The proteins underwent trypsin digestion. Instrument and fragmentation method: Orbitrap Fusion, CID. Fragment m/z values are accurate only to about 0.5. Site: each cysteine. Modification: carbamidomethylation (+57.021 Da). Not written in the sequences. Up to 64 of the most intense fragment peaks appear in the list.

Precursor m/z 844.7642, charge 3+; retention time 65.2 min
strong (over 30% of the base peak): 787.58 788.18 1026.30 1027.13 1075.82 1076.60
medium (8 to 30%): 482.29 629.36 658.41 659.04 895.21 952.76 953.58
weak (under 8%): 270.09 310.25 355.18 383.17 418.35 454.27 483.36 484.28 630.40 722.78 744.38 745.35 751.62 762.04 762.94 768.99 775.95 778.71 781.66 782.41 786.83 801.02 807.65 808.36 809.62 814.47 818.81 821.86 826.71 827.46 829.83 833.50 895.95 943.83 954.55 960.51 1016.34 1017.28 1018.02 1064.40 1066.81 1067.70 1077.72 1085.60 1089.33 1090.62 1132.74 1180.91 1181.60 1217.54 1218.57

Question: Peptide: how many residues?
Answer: The peptide is 23 residues long.

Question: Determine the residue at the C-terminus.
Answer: Lysine, written K.

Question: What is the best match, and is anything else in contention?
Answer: GDPIVFDTDEQPRAETTLEALSK [confident]

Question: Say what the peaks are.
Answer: a4 355.18; b4 383.17; b5 482.29; b5 13C 483.36; b6 629.36; b6 13C 630.40; y12++ 658.41; y14++ 786.83; y16++ 895.21; y17++ 952.76; y18++ 1026.30; y19++ 1075.82; y21++ 1180.91; b11 1217.54

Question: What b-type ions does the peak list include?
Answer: b4, b5, b6 and b11.

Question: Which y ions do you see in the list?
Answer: y12, y14, y16, y17, y18, y19 and y21.

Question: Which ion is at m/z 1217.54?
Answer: The annotation at m/z 1217.54 is b11, which stands for the first 11 residues (GDPIVFDTDEQ), charge 1+.

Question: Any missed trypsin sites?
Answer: Total missed: 1 (after R13).